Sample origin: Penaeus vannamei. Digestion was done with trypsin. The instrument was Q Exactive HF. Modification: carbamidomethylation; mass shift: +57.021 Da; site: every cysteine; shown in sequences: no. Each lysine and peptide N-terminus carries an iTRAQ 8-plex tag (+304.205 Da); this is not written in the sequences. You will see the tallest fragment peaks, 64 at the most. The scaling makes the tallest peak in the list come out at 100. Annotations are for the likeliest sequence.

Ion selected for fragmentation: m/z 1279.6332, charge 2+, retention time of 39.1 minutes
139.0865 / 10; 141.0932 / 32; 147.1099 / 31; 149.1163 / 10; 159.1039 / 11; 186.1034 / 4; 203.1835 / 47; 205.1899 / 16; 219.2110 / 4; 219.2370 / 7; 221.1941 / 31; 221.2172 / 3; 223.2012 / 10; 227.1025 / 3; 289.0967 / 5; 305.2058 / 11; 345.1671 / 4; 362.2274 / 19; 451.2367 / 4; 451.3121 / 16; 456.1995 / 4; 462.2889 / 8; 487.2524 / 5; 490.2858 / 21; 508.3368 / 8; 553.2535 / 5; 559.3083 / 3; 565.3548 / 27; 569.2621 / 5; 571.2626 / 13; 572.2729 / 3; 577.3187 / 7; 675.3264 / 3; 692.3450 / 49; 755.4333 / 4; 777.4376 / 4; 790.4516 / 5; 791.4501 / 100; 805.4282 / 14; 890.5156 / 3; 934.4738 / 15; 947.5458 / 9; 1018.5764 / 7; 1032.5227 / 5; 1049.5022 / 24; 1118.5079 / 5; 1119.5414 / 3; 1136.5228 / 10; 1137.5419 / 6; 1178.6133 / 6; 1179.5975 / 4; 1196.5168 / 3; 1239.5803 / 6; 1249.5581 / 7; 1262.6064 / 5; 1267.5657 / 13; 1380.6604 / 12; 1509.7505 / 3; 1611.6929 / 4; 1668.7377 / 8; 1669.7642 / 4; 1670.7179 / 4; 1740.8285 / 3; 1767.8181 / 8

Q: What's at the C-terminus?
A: Lysine, written K.

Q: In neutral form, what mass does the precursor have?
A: In daltons, 2557.252, from (m/z − 1.00728) × 2.

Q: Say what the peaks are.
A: y1 at 451.3121; y2 at 508.3368; y3 at 565.3548; y5 at 791.4501; y6 at 890.5156; y7 at 947.5458; y8 at 1018.5764; y9 at 1178.6133; y12 at 1509.7505; b1 at 362.2274; b2 at 490.2858; b3 at 577.3187; b4 at 692.3450; b5 at 805.4282; b6 at 934.4738; b7 at 1049.5022; b8 at 1136.5228; b9 at 1267.5657; b10 at 1380.6604; b12 at 1611.6929; b13 at 1668.7377; b14 at 1767.8181; b3-H2O at 559.3083; b4-NH3 at 675.3264; b8-H2O at 1118.5079; b9-H2O at 1249.5581; a2 at 462.2889; a5 at 777.4376; PE internal at 227.1025

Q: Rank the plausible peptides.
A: GQSDIEDSMICAGVPEGGK
Posterior probability: 99%

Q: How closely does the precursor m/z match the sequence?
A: Computed m/z 1279.6380, giving -3.7 ppm error.